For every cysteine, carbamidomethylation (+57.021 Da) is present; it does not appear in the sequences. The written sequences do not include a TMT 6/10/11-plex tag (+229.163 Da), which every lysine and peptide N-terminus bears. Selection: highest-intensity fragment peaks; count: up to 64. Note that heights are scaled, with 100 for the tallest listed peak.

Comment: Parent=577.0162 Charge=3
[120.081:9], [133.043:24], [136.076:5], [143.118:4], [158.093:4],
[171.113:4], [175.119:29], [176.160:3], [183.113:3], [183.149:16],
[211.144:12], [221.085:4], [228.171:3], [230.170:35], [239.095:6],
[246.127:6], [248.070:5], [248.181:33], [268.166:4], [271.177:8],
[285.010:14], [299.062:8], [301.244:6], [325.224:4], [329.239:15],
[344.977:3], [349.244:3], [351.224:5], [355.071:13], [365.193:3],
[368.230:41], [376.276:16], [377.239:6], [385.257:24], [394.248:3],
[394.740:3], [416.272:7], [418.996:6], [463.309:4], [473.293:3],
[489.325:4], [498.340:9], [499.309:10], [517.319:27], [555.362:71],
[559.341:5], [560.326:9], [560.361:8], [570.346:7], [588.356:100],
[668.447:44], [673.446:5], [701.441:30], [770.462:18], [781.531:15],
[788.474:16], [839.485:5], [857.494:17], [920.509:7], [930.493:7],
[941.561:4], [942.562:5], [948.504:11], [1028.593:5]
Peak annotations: 133.043 is imm(C(cam)) | 143.118 is int. LG-CO | 158.093 is y1-NH3 | 171.113 is int. LG | 175.119 is y1 | 183.149 is int. LP-CO | 211.144 is int. LP | 230.170 is tag ion | 248.070 is int. SC | 268.166 is int. GLP | 271.177 is y2-NH3 | 301.244 is a1 | 329.239 is b1 | 368.230 is y3-NH3 | 385.257 is y3 | 416.272 is b2 | 489.325 is a3 | 498.340 is y4 | 499.309 is b3-H2O | 517.319 is b3 | 555.362 is y5 | 560.361 is a4 | 570.346 is b4-H2O | 588.356 is b4 | 668.447 is y6 | 673.446 is a5 | 701.441 is b5 | 770.462 is b6-H2O | 781.531 is y7 | 788.474 is b6 | 920.509 is a7 | 930.493 is b7-H2O | 941.561 is y8 | 948.504 is b7 | 1028.593 is y9
Top candidate: VSTALSCLLGLPLR
ID confidence: confident, 99%
PTMs: only the fixed ones; Precursor mass error: +5.6 ppm; Bond coverage: 12 of 13; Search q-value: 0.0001; Species: Mus musculus; Measured neutral mass: 1728.027 Da; Order not shown by the fragments: P12-L13

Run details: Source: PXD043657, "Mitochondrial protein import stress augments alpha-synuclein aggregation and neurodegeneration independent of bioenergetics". Organism(s): Mus musculus. Recorded for this sample: material: spinal cord, Triton X-100 insoluble fraction; extract: 0.5% Triton X-100 insoluble fraction. Proteins were subjected to digestion with trypsin. Note that the instrument was Orbitrap Fusion Lumos.